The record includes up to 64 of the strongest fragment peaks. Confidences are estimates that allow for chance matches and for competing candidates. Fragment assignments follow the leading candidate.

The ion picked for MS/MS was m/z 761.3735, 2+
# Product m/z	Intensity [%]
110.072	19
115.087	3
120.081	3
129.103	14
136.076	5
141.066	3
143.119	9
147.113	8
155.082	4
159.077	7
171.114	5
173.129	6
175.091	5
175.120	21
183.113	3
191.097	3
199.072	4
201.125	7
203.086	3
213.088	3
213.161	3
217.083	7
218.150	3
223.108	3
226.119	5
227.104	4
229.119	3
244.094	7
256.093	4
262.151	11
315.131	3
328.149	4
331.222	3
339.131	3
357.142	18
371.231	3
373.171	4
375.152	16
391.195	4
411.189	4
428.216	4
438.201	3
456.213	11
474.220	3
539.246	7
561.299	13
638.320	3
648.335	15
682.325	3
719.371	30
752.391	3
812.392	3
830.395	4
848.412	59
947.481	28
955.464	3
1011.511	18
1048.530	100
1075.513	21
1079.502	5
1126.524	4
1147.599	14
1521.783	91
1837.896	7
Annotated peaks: {"y10": 1048.530, "y8": 848.412, "y7": 719.371, "y9": 947.481, "y1": 175.120, "b4-H2O": 357.142, "b4": 375.152, "y6": 648.335, "y11": 1147.599, "y5": 561.299, "b5-H2O": 456.213, "y2": 262.151, "int GI-CO": 143.119, "int TV": 201.125, "int TD": 217.083, "b2": 159.077, "int TV-CO": 173.129, "int GI": 171.114, "b3-H2O": 256.093, "y8-H2O": 830.395, "int TD-H2O": 199.072, "y3": 391.195, "int TV-H2O": 183.113, "b5": 474.220, "int VE": 229.119, "b2-H2O": 141.066}
Putative peptide: GTDTVTVEASGIESR
P(correct): 99%
Calculated mass: 1520.7318 Da; Precursor mass error: +0.4 ppm; Matched intensity: 58%; Bonds covered: 11 of 14; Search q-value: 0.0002; Taxon: Streptomyces rimosus; Observed mass: 1520.732 Da

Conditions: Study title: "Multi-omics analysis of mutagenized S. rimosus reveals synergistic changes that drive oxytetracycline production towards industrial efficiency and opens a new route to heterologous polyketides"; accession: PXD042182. Organism: Streptomyces rimosus subsp. rimosus. Sample details: material: cells. Peptides were generated by digestion with trypsin. Instrument | Q Exactive HF. Fragment m/z values are singly charged equivalents where a charge could be assigned, and as recorded otherwise.